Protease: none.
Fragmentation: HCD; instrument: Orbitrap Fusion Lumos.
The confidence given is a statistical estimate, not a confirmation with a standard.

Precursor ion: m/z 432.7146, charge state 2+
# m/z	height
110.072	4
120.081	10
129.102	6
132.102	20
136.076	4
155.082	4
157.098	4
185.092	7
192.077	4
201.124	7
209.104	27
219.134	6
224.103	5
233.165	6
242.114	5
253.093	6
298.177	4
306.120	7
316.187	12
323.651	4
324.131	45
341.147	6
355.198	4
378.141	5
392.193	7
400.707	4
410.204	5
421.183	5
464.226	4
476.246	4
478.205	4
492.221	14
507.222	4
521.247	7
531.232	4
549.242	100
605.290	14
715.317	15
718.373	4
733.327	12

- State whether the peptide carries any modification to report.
  None to report.

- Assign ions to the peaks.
  132.102 -> y1, 219.134 -> y2, 316.187 -> y3, 209.104 -> b2, 324.131 -> b3, 421.183 -> b4, 492.221 -> b5, 549.242 -> b6, 323.651 -> b7(2+), 733.327 -> b8, 201.124 -> y2-H2O, 298.177 -> y3-H2O, 355.198 -> y4-H2O, 306.120 -> b3-H2O, 531.232 -> b6-H2O, 715.317 -> b8-H2O, 464.226 -> a5, 521.247 -> a6, 155.082 -> int. GP, 157.098 -> int. PS-CO, 185.092 -> int. PS, 224.103 -> int. GPS-H2O, 242.114 -> int. GPS, 253.093 -> int. HD, 341.147 -> int. DPAG, 410.204 -> int. PAGPS, 110.072 -> immonium H

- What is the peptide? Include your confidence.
  AHDPAGPSL - very high

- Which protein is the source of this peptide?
  Zinc finger protein 703 (ZNF703, Q9H7S9), residues 401 to 409.

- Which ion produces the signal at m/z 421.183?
  The peak at m/z 421.183 belongs to b4, i.e. the first 4 residues (AHDP), charge 1+.